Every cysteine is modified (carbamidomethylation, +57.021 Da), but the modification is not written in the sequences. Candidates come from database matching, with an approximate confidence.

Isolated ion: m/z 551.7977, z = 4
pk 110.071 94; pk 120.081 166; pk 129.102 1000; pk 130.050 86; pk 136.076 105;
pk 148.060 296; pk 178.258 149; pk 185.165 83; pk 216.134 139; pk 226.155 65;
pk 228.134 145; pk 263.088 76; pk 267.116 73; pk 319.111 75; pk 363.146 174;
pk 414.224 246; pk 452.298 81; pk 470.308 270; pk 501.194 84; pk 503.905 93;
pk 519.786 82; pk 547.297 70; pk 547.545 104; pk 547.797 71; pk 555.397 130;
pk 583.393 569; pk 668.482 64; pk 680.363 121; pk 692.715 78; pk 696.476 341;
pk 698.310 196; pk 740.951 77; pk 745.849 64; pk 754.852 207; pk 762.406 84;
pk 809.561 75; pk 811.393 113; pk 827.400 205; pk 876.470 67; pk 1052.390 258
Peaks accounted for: 148.06 is y1; 263.09 is y2; 501.19 is y4; 363.15 is y6(2+); 1052.39 is y9; 698.31 is y12(2+); 754.85 is y13(2+); 811.39 is y14(2+); 470.31 is b4; 583.39 is b5; 696.48 is b6; 809.56 is b7; 130.05 is y1-H2O; 745.85 is y13-H2O(2+); 452.30 is b4-H2O; 555.40 is a5; 668.48 is a6; 547.30 is parent-H2O(4+); 547.55 is parent-NH3(4+); 216.13 is int SK; 226.16 is int KP; 110.07 is H immonium; 547.80 is parent-NH3(4+) iso1
Likeliest peptide: RLLSILLSKKPDDSHTHDE
Reliability: near certain
Modifications: none | Chemical formula: C95H158N28O32 | Monoisotopic mass: 2203.1597 Da | Error: +0.9 ppm | Share of listed intensity explained: 56% | Bonds covered: 9 of 18 | Source protein: A-kinase anchor protein 17A (AKAP17A, Q02040) | Species: Homo sapiens | Measured neutral mass: 2203.162 Da

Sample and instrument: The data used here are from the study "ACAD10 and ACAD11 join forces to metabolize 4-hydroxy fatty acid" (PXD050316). Origin (species): Homo sapiens. Sample details: material: cell lysate affinity pull-down; extract: anti-HA pull-down. Proteins were proteolysed with Glu-C. Fragmentation: HCD; instrument: Orbitrap Fusion Lumos.